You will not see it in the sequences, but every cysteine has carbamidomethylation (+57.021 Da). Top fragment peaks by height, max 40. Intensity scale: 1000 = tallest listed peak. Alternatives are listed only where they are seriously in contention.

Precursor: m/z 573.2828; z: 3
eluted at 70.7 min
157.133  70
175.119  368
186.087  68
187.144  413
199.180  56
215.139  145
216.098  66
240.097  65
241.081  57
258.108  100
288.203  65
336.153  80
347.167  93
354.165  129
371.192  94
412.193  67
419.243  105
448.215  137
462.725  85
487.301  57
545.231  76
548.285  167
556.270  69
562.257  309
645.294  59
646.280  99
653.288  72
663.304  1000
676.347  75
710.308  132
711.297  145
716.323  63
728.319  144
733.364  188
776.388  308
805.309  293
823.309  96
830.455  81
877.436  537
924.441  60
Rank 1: QELANDGITITNTGDR (high, 99%)
Mass error: -0.7 ppm; Share of listed intensity explained: 75%; Bond coverage: 11 of 15; Protein: OmpA domain protein (SPO3576, Q5LMI7); Location: 91-106; Species: Ruegeria pomeroyi; Observed mass: 1716.827 Da; Order not shown by the fragments: Q1-E2, A4-N5, D6-G7, G14-D15
Assignments: {"175.119": "y1", "347.167": "y3", "448.215": "y4", "562.257": "y5", "663.304": "y6", "776.388": "y7", "877.436": "y8", "258.108": "b2", "371.192": "b3", "556.270": "b5", "728.319": "b7", "216.098": "y4-NH3^2+", "545.231": "y5-NH3", "645.294": "y6-H2O", "646.280": "y6-NH3", "240.097": "b2-H2O", "241.081": "b2-NH3", "354.165": "b3-NH3", "653.288": "b6-H2O", "710.308": "b7-H2O", "711.297": "b7-NH3", "924.441": "b9-H2O", "186.087": "internal-AN", "187.144": "internal-IT-CO", "215.139": "internal-IT"}
Looks chimeric with: ESGRYDDYGQEMLR, charge 3, m/z 573.59; its peaks: y2 288.203, y3 419.243, y4 548.285, y5 676.347, y6 733.364

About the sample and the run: The study covers Alteromonas macleodii and Ruegeria pomeroyi DSS-3. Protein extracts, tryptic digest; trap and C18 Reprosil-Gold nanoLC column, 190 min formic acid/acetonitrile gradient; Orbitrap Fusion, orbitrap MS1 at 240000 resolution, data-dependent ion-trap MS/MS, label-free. Conditions of this sample: strain: DSS-3; material: cells; medium: acetate. Enzymatic digestion was performed using trypsin. Spectra from Orbitrap Fusion.